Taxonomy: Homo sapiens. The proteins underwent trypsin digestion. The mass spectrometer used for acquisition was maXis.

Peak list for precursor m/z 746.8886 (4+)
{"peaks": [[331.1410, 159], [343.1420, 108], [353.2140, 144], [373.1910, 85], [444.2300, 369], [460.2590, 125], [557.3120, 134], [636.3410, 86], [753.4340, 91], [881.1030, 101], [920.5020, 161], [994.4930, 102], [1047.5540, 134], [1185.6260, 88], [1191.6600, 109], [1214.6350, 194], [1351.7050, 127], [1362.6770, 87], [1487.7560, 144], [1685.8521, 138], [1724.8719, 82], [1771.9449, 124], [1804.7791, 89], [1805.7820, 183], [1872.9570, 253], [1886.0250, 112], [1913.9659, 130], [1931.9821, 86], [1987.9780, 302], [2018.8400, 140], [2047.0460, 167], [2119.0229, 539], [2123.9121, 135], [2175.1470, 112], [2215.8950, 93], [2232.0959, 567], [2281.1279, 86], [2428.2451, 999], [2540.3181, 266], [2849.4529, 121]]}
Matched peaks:
- y(12), 1487.76
- y(16), 1872.96
- y(17) +D, 1987.98
- y(17)(2+), 994.49
- y(18) +M, 2119.02
- y(19) +L, 2232.10
- y(21) +PV, 2428.25
- y(21)(2+), 1214.64
- b(4), 444.23
- b(5) +L, 557.31
- b(7) +PV, 753.43
- y(14)-NH3, 1685.85
- internal AC(cam)V, 331.14
- internal C(cam)VL, 373.19
Top hit: IAC(cam)VLPVLMDGIQSH(cam)PQKPFYTVGEK
Posterior probability: 0.20
Could also be: IAC(cam)VLPVLMDGIQSHPQK(cam)PFYTVGEK, 0.10; IAC(cam)VLPVLMDGIQSHPQKPFYTVGE(cam)K, 0.05; other, 0.65
Precursor neutral mass: 2983.525 Da